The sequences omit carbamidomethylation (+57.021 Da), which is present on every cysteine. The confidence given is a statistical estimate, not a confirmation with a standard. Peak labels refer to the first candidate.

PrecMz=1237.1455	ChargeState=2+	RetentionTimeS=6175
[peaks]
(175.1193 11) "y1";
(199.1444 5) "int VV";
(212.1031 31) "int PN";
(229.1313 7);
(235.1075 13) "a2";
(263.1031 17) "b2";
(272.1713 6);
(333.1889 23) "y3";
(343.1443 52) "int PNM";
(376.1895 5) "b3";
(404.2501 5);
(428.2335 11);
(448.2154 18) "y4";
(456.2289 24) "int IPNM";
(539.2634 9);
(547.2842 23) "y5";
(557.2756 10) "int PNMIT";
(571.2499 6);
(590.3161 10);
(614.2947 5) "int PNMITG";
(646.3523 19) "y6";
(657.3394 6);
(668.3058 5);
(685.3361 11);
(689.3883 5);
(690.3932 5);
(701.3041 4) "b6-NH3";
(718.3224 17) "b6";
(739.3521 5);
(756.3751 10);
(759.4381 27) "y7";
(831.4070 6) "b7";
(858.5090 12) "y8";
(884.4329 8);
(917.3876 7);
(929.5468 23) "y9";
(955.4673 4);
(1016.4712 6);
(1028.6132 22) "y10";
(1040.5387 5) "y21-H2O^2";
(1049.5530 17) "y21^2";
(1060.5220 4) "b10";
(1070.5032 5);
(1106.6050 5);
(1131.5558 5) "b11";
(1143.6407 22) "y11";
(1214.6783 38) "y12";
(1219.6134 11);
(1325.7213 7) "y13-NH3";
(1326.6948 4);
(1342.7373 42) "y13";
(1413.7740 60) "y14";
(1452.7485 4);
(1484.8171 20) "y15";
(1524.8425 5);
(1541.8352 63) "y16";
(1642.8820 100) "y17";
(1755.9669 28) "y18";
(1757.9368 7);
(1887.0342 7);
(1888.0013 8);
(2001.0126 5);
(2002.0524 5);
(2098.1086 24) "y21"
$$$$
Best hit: DFIPNMITGAAQADVAVLVVDASR, 0.99
Modified residues: none
Monoisotopic mass: 2472.2683 Da
Precursor error: +3.3 ppm
Matched intensity: 81%
Cleavages seen: 19 of 23
Source protein: HBS1-like protein (HBS1L, Q9Y450)
Position in protein: 350-373
Residues the ladder does not order: D1-F2, P4-M6, A22-S23

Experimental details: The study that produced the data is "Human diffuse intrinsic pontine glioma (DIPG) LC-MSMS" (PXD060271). The sample was sourced from Homo sapiens. Conditions of this sample: material: cells; extract: anti-Flag immunoprecipitation. Proteins were proteolysed with trypsin. Acquisition details: instrument Q Exactive HF, fragmentation HCD.